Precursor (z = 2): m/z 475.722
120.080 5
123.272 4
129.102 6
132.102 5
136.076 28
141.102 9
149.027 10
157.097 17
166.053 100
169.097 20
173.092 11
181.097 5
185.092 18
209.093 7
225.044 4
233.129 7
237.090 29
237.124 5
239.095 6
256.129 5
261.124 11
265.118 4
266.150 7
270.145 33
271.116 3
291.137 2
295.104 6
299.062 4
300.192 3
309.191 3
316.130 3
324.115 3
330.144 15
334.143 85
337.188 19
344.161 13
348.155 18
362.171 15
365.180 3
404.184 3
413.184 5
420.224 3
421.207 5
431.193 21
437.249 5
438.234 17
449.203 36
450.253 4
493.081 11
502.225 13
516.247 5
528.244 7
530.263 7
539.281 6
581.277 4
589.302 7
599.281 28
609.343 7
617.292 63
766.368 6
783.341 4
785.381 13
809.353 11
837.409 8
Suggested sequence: SPYTPAPAM(ox) (almost certain)
Elemental formula: C42H63N9O14S
Bonds covered: 6 of 8
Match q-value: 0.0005
Protein: Transcription factor Dp-2 (TFDP2, Q14188)
Organism: Homo sapiens
Explained peaks:
120.080 5 unknown
123.272 4 unknown
129.102 6 unknown
132.102 5 unknown
136.076 28 Y immonium
141.102 9 internal PA-CO
149.027 10 unknown
157.097 17 a2
166.053 100 y1
169.097 20 internal PA
173.092 11 y2-CH4SO
181.097 5 unknown
185.092 18 b2
209.093 7 unknown
225.044 4 unknown
233.129 7 internal PY-CO
237.090 29 y2
237.124 5 internal YT-CO
239.095 6 unknown
256.129 5 unknown
261.124 11 internal PY
265.118 4 internal YT
266.150 7 internal PAP
270.145 33 y3-CH4SO
271.116 3 unknown
291.137 2 unknown
295.104 6 unknown
299.062 4 unknown
300.192 3 unknown
309.191 3 unknown
316.130 3 y3-H2O
324.115 3 unknown
330.144 15 b3-H2O
334.143 85 y3
337.188 19 internal PAPA
344.161 13 internal PYT-H2O
348.155 18 b3
362.171 15 internal PYT
365.180 3 unknown
404.184 3 unknown
413.184 5 unknown
420.224 3 unknown
421.207 5 a4
431.193 21 b4-H2O
437.249 5 unknown
438.234 17 y5-CH4SO
449.203 36 b4
450.253 4 unknown
493.081 11 unknown
502.225 13 unknown
516.247 5 unknown
528.244 7 b5-H2O
530.263 7 internal PYTPA
539.281 6 y6-CH4SO
581.277 4 unknown
589.302 7 a6
599.281 28 b6-H2O
609.343 7 unknown
617.292 63 b6
766.368 6 unknown
783.341 4 unknown
785.381 13 b8
809.353 11 unknown
837.409 8 unknown

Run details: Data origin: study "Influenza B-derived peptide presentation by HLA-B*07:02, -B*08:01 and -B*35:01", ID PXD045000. Sample organism: Homo sapiens. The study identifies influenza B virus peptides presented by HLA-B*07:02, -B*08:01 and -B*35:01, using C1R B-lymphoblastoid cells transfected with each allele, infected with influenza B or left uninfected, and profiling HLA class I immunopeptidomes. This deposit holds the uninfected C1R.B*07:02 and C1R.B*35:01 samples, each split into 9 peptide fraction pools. Sample conditions: strain: C1R.B*35:01; material: B-lymphoblastoid cells; genotype: transfected with HLA-B*35:01; treatment: uninfected; extract: HLA class I peptides immunopurified with W6/32 antibody; fraction: pool 2. Enzyme: none (no digestion step). Instrument of acquisition: Q Exactive.